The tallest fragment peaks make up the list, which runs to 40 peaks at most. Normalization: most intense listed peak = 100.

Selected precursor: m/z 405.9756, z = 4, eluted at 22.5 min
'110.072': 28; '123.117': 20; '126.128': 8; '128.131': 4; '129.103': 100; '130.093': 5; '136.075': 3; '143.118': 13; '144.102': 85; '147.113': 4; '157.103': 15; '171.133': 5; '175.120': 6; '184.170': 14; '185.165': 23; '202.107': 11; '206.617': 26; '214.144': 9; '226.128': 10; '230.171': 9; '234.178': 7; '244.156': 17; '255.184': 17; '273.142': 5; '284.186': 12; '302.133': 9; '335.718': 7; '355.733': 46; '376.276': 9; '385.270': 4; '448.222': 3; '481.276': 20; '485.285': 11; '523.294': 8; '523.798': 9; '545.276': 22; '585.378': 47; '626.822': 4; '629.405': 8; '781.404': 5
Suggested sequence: GVVIDKEVVHPGM(ox)PK (confidence 90%)
Mods: oxidation on M13
Chemical formula: C72H121N19O21S
Calculated monoisotopic mass: 1619.8705 Da
Mass error: +1.7 ppm
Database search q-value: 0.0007
Source protein: Thermosome subunit (PFDSM3638_09940, A0A5C0XS07)
Position in protein: 218-232
Protein's organism: Pyrococcus furiosus
Measured neutral mass: 1619.873 Da
Stretches of unproven order: G1-I4, D5-V8, V9-H10, G12-P14
Annotation: 129.103 -> a2, 110.072 -> immonium H, 545.276 -> y5, 481.276 -> y5-CH4SO, 273.142 -> y5^2+, 781.404 -> y7, 147.113 -> y1, 626.822 -> y11^2+, 448.222 -> y4

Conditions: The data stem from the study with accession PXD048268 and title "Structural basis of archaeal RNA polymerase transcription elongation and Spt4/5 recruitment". Taxon: Pyrococcus furiosus. Experimental condition: material: His-tag affinity eluate from cell lysate; genotype: His-tagged rpoD (RNA polymerase subunit D); treatment: pulldown bait: His-tagged RNA polymerase; time: 12 hours growth; medium: half-strength SME with yeast extract, peptone, pyruvate; setting: 95 °C, anaerobic. Protein digestion was performed with trypsin. These spectra were measured on Q Exactive HF.